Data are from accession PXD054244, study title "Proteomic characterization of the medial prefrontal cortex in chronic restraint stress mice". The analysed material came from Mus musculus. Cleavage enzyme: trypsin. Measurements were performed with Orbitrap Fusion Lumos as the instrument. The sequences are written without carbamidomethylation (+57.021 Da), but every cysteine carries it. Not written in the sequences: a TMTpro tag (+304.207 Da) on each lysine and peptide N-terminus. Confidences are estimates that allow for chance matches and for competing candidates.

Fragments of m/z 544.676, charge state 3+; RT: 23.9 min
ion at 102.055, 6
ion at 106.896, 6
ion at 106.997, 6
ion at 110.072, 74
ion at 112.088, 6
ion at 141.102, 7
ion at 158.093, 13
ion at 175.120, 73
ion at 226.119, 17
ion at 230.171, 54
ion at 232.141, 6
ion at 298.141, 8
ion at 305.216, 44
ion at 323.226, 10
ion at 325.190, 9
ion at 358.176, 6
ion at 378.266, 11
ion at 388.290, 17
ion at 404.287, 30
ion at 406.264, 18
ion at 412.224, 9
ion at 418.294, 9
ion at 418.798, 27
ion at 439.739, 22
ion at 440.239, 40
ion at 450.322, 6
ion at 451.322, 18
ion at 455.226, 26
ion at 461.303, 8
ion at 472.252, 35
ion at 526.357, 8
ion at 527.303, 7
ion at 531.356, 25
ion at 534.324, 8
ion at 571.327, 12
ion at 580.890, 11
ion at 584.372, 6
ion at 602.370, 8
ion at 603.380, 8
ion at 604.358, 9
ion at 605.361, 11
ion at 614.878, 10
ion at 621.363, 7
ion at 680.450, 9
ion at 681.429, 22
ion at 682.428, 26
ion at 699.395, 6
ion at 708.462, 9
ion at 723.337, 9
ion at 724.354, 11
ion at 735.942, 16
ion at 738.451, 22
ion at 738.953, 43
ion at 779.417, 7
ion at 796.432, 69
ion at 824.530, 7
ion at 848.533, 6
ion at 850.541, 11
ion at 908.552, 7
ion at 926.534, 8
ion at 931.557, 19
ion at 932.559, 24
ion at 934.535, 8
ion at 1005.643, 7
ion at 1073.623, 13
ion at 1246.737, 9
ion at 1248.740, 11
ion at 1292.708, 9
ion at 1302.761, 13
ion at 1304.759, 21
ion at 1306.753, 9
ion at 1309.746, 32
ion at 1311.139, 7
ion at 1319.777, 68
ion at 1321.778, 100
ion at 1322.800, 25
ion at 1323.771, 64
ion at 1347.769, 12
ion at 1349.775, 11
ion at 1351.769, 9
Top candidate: VKPQVPAER
Certainty: 95%
Modifications: only the fixed ones | Chemical formula: C61[13C]14H128N16[15N]4O19 | Calculated mass: 1631.0016 Da | Bond coverage: 6 of 8 | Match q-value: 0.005 | Protein match: Ubiquitin carboxyl-terminal hydrolase 8 (Usp8, Q80U87) | Location: 660-668 | Protein's organism: Mus musculus | Observed mass: 1631.006 Da | Order taken from the database: P6-E8
Identified fragments:
102.06 → immonium E
112.09 → immonium R-NH3
158.09 → y1-NH3
175.12 → y1
298.14 → internal PAE
305.22 → whole tag
325.19 → internal PQV
358.18 → y3-NH3
404.29 → b1
418.80 → b2²⁺
455.23 → y4-NH3
472.25 → y4
531.36 → b4²⁺
571.33 → y5
580.89 → b5²⁺
614.88 → y8²⁺
699.40 → y6
779.42 → y7-NH3
796.43 → y7